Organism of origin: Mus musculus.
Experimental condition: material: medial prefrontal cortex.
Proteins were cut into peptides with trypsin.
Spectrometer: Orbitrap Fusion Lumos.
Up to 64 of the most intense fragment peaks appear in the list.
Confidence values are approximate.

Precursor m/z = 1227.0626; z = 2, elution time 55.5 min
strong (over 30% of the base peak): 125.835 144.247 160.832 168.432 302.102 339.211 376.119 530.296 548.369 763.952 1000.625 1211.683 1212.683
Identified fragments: y2 +PK[TMTpro] at 548.369, b3 +[Acetyl]-MDS at 376.119
Peptide matches:
  [Acetyl]-MDSDSDSPFNYSWPSFPK[TMTpro] (tentative)